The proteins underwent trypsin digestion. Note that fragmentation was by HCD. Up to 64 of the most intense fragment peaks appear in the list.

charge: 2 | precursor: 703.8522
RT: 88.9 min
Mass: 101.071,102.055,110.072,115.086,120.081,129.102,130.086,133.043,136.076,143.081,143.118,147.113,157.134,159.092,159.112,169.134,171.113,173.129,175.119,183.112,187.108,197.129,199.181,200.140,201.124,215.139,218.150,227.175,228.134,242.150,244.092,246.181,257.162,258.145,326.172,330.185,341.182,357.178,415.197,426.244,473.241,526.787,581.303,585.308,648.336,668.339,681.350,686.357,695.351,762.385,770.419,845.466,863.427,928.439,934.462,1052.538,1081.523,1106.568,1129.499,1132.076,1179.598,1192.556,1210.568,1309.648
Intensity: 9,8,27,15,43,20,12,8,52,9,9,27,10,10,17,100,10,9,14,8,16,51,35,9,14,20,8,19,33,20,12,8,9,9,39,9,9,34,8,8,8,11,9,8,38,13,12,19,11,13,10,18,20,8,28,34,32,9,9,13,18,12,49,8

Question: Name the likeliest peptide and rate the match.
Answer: {"PVEFATNPFGEAK": 0.99}

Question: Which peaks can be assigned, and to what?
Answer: 102.055 is imm. E; 120.081 is imm. F; 129.102 is y1-18; 130.086 is y1-17; 147.113 is y1; 169.134 is a2; 197.129 is b2; 200.140 is y2-18; 201.124 is y2-17; 218.150 is y2; 326.172 is b3; 473.241 is b4; 648.336 is y6; 762.385 is y7; 863.427 is y8; 934.462 is y9; 1081.523 is y10; 1192.556 is y11-18; 1210.568 is y11; 1309.648 is y12